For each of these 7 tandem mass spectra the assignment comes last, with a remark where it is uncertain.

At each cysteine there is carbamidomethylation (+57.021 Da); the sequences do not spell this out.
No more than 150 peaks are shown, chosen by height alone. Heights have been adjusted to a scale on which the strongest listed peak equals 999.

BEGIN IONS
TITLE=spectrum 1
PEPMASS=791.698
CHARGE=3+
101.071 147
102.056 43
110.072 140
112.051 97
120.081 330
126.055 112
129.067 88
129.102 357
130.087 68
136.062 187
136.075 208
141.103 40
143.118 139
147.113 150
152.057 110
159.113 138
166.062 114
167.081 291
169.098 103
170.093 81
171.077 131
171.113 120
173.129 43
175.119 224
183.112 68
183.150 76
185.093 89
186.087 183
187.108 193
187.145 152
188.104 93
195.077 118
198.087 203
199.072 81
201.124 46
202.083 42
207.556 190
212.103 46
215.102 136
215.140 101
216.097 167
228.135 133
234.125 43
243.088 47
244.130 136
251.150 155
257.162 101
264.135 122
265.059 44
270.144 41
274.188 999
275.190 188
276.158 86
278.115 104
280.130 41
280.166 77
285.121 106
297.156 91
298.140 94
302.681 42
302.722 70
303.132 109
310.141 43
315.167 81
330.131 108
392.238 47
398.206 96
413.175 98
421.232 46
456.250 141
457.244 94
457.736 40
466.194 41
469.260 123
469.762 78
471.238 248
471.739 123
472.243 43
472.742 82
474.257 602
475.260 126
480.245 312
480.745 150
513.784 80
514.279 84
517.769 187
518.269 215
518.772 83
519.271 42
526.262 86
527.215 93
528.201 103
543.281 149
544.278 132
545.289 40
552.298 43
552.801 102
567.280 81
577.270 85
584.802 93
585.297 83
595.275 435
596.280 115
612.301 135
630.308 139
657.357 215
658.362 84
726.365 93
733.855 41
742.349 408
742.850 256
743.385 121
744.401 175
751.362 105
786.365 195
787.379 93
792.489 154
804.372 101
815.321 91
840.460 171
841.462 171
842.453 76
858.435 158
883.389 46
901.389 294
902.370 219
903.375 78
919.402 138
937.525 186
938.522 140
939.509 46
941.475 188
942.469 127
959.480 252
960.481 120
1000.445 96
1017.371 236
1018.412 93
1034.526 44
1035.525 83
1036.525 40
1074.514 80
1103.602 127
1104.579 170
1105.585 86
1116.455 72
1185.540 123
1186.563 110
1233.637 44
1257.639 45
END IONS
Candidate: KADQTLSNTLGGAVDSSSS(+79.97)PTEK
Confidence in the match: 90%
Calculated monoisotopic mass: 2372.0744 Da | Source protein: Mechanosensitive ion channel protein (stk-55, Q1K8H2) | Neutral mass: 2372.072 Da
Peak assignments: 147.113 (y1), 276.158 (y2), 474.257 (y4), 815.321 (y7), 1017.371 (y9), 1116.455 (y10), 315.167 (b3), 657.357 (b6), 858.435 (b8), 959.480 (b9), 480.245 (b9++), 1257.639 (b13), 129.102 (y1-H2O), 130.087 (y1-NH3), 456.250 (y4-H2O), 543.281 (y5-H3PO4), 630.308 (y6-H3PO4), 804.372 (y8-H3PO4), 919.402 (y9-H3PO4), 183.112 (b2-NH3), 297.156 (b3-H2O), 298.140 (b3-NH3), 526.262 (b5-H2O), 941.475 (b9-H2O), 471.238 (b9-H2O++), 584.802 (b12-H2O++), 186.087 (internal GGA), 228.135 (internal LGG), 285.121 (internal SNT-H2O), 303.132 (internal SNT), 101.071 (imm. Q), 102.056 (imm. E), 471.739 (b9-H2O++ iso1), 472.243 (b9-H2O++ iso2), 475.260 (y4 iso1), 480.745 (b9++ iso1), 658.362 (b6 iso1), 960.481 (b9 iso1)

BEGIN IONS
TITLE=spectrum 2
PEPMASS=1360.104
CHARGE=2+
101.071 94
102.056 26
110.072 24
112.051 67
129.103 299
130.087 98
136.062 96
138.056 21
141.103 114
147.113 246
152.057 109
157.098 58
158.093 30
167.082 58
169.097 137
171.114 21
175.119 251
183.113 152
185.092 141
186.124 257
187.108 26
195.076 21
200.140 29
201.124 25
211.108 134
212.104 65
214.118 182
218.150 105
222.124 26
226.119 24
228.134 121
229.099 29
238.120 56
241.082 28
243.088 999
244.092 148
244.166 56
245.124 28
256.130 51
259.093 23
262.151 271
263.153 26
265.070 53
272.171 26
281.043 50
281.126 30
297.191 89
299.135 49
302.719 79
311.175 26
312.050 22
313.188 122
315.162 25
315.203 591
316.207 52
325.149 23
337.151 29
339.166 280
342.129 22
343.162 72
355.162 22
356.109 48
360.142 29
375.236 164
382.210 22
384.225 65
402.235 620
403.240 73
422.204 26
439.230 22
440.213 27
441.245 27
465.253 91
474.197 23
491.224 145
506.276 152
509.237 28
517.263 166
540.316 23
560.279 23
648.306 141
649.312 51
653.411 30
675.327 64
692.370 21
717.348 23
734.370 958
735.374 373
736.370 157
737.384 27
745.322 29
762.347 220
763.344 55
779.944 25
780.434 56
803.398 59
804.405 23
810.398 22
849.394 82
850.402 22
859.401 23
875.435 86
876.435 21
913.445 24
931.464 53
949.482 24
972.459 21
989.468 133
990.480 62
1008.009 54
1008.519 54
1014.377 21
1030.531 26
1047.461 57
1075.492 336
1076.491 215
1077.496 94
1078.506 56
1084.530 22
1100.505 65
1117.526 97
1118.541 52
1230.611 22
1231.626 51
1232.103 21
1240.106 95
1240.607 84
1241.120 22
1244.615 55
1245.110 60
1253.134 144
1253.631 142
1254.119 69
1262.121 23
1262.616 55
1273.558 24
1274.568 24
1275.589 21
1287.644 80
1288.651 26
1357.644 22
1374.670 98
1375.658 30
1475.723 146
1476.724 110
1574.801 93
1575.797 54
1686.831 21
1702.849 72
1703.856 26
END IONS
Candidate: (+42.01)-S(+79.97)VQTS(+79.97)PSKQVTSGIQNLNMDSPAK
Confidence in the match: 80%
Not ruled out: (+42.01)-S(+79.97)VQTSPS(+79.97)KQVTSGIQNLNMDSPAK (5%); (+42.01)-S(+79.97)VQT(+79.97)SPSKQVTSGIQNLNMDSPAK (5%)
These differ only in where the modification sits.
Source protein: Ribonucleoside-diphosphate reductase small chain (rnr-2, Q9C167) | Neutral mass: 2718.193 Da
Peak assignments (best match): 147.113 (y1), 218.150 (y2), 315.203 (y3), 402.235 (y4), 517.263 (y5), 648.306 (y6), 762.347 (y7), 875.435 (y8), 989.468 (y9), 1117.526 (y10), 1230.611 (y11), 1287.644 (y12), 1374.670 (y13), 1475.723 (y14), 1574.801 (y15), 1702.849 (y16), 1008.009 (y19++), 129.103 (y1-H2O), 130.087 (y1-NH3), 200.140 (y2-H2O), 201.124 (y2-NH3), 297.191 (y3-H2O), 384.225 (y4-H2O), 745.322 (y7-NH3), 972.459 (y9-NH3), 1100.505 (y10-NH3), 1357.644 (y13-NH3), 211.108 (b2-H3PO4), 339.166 (b3-H3PO4), 440.213 (b4-H3PO4), 1047.461 (b9-H3PO4), 238.120 (internal SPA-H2O), 256.130 (internal SPA), 313.188 (internal PSK), 441.245 (internal PSKQ), 540.316 (internal PSKQV), 101.071 (imm. Q), 316.207 (y3 iso1), 403.240 (y4 iso1), 649.312 (y6 iso1), 763.344 (y7 iso1), 876.435 (y8 iso1), 990.480 (y9 iso1), 1008.519 (y19++ iso1), 1288.651 (y12 iso1), 1476.724 (y14 iso1), 1575.797 (y15 iso1), 1703.856 (y16 iso1)

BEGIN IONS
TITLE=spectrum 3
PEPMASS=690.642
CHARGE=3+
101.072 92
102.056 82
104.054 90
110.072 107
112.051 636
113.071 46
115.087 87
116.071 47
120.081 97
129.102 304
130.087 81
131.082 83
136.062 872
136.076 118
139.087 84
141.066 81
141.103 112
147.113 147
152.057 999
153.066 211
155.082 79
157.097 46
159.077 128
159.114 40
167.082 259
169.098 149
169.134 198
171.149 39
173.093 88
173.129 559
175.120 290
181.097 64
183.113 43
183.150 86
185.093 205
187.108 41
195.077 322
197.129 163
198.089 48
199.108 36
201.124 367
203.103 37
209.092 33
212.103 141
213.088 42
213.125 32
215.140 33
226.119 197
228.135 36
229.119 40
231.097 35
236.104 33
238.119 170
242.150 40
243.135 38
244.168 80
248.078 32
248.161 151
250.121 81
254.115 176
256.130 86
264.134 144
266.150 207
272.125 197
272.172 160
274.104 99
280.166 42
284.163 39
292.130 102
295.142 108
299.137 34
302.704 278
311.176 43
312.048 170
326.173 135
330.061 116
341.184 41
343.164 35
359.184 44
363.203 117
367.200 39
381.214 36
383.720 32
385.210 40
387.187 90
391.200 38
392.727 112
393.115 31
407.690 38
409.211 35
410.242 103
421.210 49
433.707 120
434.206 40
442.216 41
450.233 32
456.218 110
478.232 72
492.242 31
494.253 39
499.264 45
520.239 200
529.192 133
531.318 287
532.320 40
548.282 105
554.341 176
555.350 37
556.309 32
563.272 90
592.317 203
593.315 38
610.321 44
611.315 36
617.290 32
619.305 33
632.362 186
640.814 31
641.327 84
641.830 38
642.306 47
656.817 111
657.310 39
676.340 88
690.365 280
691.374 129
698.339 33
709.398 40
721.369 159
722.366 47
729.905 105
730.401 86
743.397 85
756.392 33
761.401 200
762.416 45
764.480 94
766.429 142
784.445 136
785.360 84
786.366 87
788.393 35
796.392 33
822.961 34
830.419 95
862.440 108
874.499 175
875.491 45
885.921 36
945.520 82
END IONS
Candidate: (+42.01)-ST(+79.97)PVEPQS(+79.97)PALETPSVTK
Confidence in the match: 60%
Not ruled out: (+42.01)-S(+79.97)TPVEPQS(+79.97)PALETPSVTK (25%)
These differ only in where the modification sits.
Source protein: S-adenosyl-L-methionine-dependent methyltransferase (NCU07815, Q7SBE9) | Neutral mass: 2068.904 Da
Peak assignments (best match): 147.113 (y1), 248.161 (y2), 531.318 (y5), 632.362 (y6), 761.401 (y7), 874.499 (y8), 945.520 (y9), 129.102 (y1-H2O), 130.087 (y1-NH3), 116.071 (y2-NH3++), 743.397 (y7-H2O), 556.309 (y11-H3PO4++), 213.088 (b2-H3PO4), 409.211 (b4-H3PO4), 102.056 (a1), 101.072 (imm. Q), 532.320 (y5 iso1)

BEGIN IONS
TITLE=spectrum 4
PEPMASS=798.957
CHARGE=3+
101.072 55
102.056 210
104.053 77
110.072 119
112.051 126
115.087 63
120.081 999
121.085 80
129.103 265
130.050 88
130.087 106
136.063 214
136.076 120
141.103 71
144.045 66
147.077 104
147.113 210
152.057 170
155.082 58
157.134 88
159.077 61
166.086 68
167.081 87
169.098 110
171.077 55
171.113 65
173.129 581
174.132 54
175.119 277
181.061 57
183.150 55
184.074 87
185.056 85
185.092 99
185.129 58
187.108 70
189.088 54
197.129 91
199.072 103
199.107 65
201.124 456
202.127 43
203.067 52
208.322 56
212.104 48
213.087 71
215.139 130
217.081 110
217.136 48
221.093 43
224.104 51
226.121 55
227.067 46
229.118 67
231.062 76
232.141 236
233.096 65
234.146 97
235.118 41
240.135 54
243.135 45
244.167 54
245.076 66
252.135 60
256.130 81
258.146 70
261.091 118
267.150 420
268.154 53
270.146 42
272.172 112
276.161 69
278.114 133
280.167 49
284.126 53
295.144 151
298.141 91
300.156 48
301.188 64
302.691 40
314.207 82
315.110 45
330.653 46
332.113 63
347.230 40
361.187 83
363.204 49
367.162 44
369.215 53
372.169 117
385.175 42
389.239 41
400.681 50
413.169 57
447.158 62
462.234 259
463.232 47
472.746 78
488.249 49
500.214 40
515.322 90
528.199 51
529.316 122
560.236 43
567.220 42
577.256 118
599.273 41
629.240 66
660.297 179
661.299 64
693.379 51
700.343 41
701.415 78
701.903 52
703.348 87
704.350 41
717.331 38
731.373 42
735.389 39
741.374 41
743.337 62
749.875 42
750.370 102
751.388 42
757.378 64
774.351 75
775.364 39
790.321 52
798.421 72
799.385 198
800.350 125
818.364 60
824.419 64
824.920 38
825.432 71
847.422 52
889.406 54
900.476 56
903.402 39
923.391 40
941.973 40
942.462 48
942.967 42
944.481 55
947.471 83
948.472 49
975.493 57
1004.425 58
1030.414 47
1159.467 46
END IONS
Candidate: FFTDDLS(+79.97)DVEDDGTT(+79.97)DTEGR
Confidence in the match: 50%
Not ruled out: FFTDDLSDVEDDGT(+79.97)T(+79.97)DTEGR (15%); FFT(+79.97)DDLSDVEDDGTT(+79.97)DTEGR (15%)
These differ only in where the modification sits.
Source protein: DUF8032 domain-containing protein (NCU02644, V5IQU8) | Neutral mass: 2393.849 Da
Peak assignments (best match): 175.119 (y1), 232.141 (y2), 361.187 (y3), 462.234 (y4), 577.256 (y5), 295.144 (b2), 560.236 (y5-NH3), 660.297 (y6-H3PO4), 330.653 (y6-H3PO4++), 818.364 (y8-H3PO4), 923.391 (b8-H3PO4), 267.150 (a2), 102.056 (imm. E), 120.081 (imm. F), 121.085 (imm. F iso1), 268.154 (a2 iso1), 661.299 (y6-H3PO4 iso1)

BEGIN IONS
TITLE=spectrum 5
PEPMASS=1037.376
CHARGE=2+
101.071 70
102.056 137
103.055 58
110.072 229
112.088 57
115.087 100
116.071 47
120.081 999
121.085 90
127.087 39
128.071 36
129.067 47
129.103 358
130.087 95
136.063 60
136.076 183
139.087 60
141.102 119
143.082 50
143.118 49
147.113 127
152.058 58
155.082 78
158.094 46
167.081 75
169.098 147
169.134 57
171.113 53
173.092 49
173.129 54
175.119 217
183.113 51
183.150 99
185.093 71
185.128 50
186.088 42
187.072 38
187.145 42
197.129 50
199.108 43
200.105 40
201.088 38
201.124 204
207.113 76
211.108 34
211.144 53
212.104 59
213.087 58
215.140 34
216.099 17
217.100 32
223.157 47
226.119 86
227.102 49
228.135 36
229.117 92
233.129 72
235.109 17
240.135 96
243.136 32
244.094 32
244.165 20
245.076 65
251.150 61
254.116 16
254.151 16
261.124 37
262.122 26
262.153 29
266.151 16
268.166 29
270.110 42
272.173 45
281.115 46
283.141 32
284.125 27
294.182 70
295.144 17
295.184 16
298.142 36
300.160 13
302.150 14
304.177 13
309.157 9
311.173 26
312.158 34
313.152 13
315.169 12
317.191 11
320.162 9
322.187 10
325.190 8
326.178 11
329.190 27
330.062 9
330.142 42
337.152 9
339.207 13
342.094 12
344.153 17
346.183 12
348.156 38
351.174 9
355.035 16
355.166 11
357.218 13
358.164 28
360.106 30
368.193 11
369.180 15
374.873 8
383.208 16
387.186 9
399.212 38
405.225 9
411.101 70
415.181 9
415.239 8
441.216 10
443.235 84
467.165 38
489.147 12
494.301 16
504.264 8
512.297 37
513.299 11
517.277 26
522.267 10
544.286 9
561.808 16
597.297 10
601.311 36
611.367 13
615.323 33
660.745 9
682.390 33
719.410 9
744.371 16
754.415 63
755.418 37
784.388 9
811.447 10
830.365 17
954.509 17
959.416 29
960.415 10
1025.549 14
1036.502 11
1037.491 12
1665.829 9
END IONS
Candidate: unassigned
Neutral mass: 2072.737 Da

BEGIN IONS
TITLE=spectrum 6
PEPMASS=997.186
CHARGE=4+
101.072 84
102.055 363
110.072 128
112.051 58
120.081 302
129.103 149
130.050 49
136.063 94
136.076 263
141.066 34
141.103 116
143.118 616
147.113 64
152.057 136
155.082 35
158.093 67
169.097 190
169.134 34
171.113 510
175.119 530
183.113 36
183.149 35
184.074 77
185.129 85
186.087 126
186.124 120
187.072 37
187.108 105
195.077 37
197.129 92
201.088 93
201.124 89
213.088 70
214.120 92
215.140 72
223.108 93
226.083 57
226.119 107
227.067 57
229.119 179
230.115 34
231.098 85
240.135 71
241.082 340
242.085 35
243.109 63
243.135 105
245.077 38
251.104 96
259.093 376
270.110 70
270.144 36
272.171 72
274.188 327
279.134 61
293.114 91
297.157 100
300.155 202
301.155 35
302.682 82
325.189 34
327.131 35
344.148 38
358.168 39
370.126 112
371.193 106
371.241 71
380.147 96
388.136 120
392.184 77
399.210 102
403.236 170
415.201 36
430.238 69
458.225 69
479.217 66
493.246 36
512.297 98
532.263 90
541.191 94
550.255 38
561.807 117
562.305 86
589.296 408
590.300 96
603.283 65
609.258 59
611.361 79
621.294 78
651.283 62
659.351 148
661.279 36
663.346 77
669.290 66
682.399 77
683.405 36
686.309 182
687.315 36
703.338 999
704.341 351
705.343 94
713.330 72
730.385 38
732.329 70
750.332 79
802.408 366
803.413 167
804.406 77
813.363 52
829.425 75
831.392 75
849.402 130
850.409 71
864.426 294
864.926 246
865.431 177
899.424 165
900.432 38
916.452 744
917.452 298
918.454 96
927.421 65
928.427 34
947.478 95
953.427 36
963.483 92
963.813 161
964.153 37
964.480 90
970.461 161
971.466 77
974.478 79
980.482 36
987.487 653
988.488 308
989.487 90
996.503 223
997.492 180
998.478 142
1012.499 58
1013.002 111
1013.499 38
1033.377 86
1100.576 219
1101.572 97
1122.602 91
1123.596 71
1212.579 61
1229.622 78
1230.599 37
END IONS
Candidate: not identified
Neutral mass: 3984.715 Da

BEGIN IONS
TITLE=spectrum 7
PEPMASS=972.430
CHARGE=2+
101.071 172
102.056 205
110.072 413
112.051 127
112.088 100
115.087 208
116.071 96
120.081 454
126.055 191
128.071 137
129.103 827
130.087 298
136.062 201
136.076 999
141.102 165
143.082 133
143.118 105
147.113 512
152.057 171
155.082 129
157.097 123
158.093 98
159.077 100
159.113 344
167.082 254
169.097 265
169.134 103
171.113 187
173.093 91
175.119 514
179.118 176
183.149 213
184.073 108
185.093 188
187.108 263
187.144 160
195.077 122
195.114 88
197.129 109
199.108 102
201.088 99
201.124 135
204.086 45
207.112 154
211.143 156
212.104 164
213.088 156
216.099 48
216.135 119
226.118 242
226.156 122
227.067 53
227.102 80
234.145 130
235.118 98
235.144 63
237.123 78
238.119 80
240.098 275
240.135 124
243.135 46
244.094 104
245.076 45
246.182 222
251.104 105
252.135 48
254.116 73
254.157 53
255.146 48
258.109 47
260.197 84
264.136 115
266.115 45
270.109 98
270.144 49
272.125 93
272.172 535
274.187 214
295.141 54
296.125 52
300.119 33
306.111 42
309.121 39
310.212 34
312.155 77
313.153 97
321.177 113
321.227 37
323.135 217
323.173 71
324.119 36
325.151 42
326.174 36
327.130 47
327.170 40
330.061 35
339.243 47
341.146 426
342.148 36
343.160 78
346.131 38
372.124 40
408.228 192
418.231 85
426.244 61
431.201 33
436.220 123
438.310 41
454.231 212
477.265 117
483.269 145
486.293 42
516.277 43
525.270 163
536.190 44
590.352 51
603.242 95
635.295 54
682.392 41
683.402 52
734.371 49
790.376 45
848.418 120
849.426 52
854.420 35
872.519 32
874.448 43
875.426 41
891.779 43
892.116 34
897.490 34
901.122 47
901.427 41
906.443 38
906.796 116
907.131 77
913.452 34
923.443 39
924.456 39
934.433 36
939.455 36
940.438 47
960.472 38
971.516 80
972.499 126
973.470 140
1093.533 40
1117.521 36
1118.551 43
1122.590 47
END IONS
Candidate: no peptide assigned
Neutral mass: 1942.845 Da

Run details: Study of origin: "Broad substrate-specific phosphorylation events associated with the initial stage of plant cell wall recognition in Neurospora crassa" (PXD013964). Organism: Neurospora crassa. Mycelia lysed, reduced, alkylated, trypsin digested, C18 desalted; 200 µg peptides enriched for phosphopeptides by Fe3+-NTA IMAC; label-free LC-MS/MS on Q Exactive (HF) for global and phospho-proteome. Proteolysis: trypsin.